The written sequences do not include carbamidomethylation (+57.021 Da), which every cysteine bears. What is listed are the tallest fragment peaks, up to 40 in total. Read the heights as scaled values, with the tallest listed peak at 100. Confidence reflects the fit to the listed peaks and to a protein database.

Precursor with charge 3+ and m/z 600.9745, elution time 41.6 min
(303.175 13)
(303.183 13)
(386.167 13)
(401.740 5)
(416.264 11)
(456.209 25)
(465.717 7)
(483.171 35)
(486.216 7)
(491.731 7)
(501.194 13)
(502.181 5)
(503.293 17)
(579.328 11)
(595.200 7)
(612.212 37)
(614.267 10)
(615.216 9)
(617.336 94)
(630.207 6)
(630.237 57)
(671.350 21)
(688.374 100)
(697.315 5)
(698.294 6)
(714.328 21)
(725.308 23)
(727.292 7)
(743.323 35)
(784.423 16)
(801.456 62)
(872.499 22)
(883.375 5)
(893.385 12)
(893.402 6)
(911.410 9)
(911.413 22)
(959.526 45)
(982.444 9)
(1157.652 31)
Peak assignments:
  303.18 y2
  416.26 y3
  503.29 y4
  617.34 y5
  688.37 y6
  801.46 y7
  872.50 y8
  959.53 y9
  386.17 b3
  501.19 b4
  630.24 b5
  743.32 b6
  671.35 y6-NH3
  784.42 y7-NH3
  725.31 b6-H2O
  911.41 b8-H2O
  982.44 b9-H2O
  486.22 internal QDEI
  502.18 internal EQDE
Proposed peptides:
#1 QEQDEIVSALANSLQR (confidence 99%)
Modified residues: none
Calculated monoisotopic mass: 1799.9014 Da
Error: +0.2 ppm
Matched intensity: 67%
Bonds covered: 12 of 15
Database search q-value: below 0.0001
Protein's organism: Caulobacter vibrioides
Precursor neutral mass: 1799.902 Da
Residues the ladder does not order: Q1-Q3, Q15-R16

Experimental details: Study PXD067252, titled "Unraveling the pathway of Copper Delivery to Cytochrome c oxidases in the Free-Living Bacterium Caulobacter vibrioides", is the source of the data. Taxon: Caulobacter vibrioides NA1000. Experimental condition: strain: NA1000; material: whole cells. Cleavage enzyme: trypsin. The measurements were made on timsTOF Pro.